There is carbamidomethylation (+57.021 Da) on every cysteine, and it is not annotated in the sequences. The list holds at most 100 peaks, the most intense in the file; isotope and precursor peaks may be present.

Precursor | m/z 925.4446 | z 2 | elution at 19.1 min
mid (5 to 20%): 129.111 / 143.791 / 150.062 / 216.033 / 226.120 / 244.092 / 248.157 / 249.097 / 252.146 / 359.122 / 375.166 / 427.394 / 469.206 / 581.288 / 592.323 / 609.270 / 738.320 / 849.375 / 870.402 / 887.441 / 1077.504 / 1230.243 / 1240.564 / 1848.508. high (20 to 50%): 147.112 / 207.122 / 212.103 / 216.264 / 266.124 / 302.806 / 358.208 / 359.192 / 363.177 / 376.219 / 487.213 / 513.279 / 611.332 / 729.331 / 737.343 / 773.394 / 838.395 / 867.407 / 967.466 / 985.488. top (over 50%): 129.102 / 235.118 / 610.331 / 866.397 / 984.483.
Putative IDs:
1) KNEDLEHPNYPHQTK	very high
PTMs: none; Formula: C80H120N24O27; Error: -0.4 ppm; Share of listed intensity explained: 78%; Bonds covered: 10 of 14; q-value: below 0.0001; Precursor neutral mass: 1848.875 Da
Labelled peaks: y1 at 147.112, y2 at 248.157, y3 at 376.219, y4 at 513.279, y5 at 610.331, y6 at 773.394, y7 at 887.441, y8 at 984.483, b4 at 487.213, b6 at 729.331, b7 at 866.397, b9 at 1077.504, b10 at 1240.564, y1-H2O at 129.102, y3-H2O at 358.208, y3-NH3 at 359.192, y5-H2O at 592.323, y7-NH3 at 870.402, y8-NH3 at 967.466, b2-NH3 at 226.120, b4-H2O at 469.206, b7-NH3 at 849.375, int(HP-CO) at 207.122, int(PN) at 212.103, int(HP) at 235.118, int(NE) at 244.092, int(HQ) at 266.124, int(NED) at 359.122, int(PHQ) at 363.177, int(PNY) at 375.166, y5 13C at 611.332, b7 13C at 867.407, y8 13C at 985.488

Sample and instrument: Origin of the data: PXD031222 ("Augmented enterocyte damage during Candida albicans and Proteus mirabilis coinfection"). The study covers Candida albicans and Proteus mirabilis HI4320. Sample conditions: strain: HI4320; medium: KBM cell culture medium; treatment: none (unconditioned medium); time: 5 h. Protease used: trypsin. Run on Q Exactive HF.